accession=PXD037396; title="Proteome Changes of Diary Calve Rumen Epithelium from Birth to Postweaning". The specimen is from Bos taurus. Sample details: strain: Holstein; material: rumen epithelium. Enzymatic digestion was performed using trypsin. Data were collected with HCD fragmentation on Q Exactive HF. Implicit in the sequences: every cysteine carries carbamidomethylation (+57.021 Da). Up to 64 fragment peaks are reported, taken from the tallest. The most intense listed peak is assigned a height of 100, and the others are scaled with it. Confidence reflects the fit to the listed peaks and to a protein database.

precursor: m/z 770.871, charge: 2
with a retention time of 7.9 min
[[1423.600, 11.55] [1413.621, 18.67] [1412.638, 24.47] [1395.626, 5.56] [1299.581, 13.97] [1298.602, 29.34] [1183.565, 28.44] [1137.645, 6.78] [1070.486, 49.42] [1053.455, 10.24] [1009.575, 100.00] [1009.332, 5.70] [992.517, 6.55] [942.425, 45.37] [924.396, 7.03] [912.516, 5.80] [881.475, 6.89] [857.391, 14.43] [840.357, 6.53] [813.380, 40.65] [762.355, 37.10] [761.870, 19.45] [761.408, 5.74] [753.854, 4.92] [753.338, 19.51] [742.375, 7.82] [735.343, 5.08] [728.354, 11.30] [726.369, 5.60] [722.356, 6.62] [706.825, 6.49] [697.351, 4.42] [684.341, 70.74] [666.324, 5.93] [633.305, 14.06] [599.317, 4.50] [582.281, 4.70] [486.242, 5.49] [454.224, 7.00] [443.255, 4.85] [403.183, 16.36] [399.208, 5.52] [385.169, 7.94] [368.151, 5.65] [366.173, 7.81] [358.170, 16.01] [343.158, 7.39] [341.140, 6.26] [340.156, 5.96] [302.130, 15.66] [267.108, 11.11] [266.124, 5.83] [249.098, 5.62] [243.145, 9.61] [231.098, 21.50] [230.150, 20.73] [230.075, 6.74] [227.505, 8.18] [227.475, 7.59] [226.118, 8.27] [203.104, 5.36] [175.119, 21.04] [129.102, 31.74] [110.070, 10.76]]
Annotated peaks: 175.119 = y1+ +R | 399.208 = y3+ +SH | 486.242 = y4+ +S | 684.341 = y6+ +PT | 813.380 = y7+ +E | 942.425 = y8+ +E | 1070.486 = y9+ +Q | 1183.565 = y10+ +L | 1298.602 = y11+ +D | 1412.638 = y12+ +N | 706.825 = y12++ | 243.145 = b2+ +KN | 358.170 = b3+ +D | 599.317 = b5+ +LQ | 728.354 = b6+ +E | 857.391 = b7+ +E | 666.324 = y6-H2O+ | 1053.455 = y9-NH3+ | 1395.626 = y12-NH3+ | 226.118 = b2-NH3+ | 340.156 = b3-H2O+ | 341.140 = b3-NH3+ | 454.224 = b4-NH3+ | 582.281 = b5-NH3+ | 761.870 = precursor-H2O++ | 762.355 = precursor-NH3++ | 230.075 = internal-ND | 343.158 = internal-NDL | 110.070 = immonium H
Peptide call: KNDLQEEPTSSHR [high]
Mods: none | Chemical formula: C62H101N21O25 | Calculated mass: 1539.7277 Da | Matched intensity: 54% | Protein's organism: Bos taurus | Precursor neutral mass: 1539.727 Da